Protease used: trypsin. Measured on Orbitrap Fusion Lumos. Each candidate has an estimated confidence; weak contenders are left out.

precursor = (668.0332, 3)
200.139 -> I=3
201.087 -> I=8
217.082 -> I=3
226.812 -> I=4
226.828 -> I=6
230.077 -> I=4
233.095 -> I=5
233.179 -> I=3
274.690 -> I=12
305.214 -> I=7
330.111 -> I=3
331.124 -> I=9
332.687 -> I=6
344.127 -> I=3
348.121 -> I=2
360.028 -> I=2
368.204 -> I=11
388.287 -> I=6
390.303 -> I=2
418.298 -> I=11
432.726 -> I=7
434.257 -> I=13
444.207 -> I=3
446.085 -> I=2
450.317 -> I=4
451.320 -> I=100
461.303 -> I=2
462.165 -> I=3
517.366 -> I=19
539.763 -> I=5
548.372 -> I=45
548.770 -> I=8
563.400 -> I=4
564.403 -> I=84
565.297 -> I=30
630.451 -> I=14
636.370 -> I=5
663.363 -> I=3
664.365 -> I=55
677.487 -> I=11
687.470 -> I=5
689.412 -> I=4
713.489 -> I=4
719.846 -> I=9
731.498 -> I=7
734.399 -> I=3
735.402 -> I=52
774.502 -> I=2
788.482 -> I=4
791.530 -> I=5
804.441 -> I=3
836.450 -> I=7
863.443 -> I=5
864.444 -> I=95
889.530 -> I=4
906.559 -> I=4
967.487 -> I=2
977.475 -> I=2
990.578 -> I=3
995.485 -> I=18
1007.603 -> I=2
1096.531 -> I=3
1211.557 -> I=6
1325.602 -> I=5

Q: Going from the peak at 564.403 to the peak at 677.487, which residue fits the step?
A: For a gap of 113.084, the match is leucine or isoleucine (L/I), with residue mass 113.084.

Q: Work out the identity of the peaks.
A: y1 +K(tmtpro) at 451.32, y2 +L at 564.40, y3 +L at 677.49, y4 +N at 791.53, y5 +D at 906.56, y6 +T at 1007.60, b1 +(tmtpro)-E at 434.26, b2 +M at 565.30, b3 +V at 664.37, b4 +A at 735.40, b5 +E at 864.44, b6 +M at 995.49, b7 +T at 1096.53, b8 +D at 1211.56, b9 +N at 1325.60, y4-NH3 at 774.50, y5-NH3 at 889.53, y6-NH3 at 990.58, b6-H2O at 977.48, a3 at 636.37, a5 at 836.45, a6 at 967.49, internal-AE at 201.09, internal-TD at 217.08, internal-DN at 230.08, internal-MT at 233.10, internal-MTD-H2O at 330.11, internal-TDN at 331.12, internal-MTD at 348.12, internal-TDNL at 444.21, internal-MTDN at 462.17, cleaved tag at 305.21

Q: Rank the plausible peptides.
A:
- (tmtpro)-EMVAEMTDNLLK(tmtpro), probability 99%

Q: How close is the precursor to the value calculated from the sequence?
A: The theoretical value, m/z 668.0330, yields a relative error of +0.3 ppm.

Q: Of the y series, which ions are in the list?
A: y1, y2, y3, y4, y5 and y6.